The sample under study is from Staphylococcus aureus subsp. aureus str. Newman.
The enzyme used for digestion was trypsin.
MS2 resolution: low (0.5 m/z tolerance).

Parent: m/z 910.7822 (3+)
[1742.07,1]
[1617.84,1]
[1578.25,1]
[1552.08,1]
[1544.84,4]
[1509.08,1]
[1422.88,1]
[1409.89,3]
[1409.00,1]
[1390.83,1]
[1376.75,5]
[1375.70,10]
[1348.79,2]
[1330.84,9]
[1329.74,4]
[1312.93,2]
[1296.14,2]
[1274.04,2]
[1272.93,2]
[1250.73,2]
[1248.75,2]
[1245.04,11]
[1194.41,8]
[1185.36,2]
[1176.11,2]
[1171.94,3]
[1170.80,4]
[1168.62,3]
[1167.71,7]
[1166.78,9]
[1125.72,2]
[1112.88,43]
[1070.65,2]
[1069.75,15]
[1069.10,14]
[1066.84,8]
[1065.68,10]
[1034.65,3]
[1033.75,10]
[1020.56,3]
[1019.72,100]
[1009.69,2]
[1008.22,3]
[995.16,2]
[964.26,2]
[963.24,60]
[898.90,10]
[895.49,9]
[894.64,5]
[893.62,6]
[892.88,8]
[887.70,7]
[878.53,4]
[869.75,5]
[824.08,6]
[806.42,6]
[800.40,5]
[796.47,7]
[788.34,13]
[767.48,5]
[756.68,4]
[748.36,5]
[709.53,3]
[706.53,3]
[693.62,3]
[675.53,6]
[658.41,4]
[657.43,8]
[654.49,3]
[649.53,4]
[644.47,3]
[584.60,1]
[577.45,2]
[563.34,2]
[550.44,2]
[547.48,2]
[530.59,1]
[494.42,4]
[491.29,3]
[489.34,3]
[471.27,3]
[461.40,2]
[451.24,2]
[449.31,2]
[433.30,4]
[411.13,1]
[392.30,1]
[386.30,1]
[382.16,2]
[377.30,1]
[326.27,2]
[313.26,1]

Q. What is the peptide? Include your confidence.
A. ELTYSVIVPESHPNMPSTVTEAYR[+10.0083]
ID confidence: confident, 99%
Alternative assignments: -

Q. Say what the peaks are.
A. y5+ (649.53) | y9+ (1033.75) | y12+ (1375.70) | y14++ (800.40) | y17++ (963.24) | y18++ (1019.72) | y19++ (1069.10) | y20++ (1112.88) | y21++ (1194.41) | y22++ (1245.04) | b7+ (806.42) | b3-H2O+ (326.27) | b4-H2O+ (489.34) | b7-H2O+ (788.34) | y9+ isotope (1034.65) | y12+ isotope (1376.75)

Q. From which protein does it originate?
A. Octanoyltransferase LipM (lipM, A0A0H3K8B7), residues 87 to 110.

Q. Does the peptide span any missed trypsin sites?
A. It has none.

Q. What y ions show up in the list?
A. y5, y9, y12, y14, y17, y18, y19, y20, y21 and y22.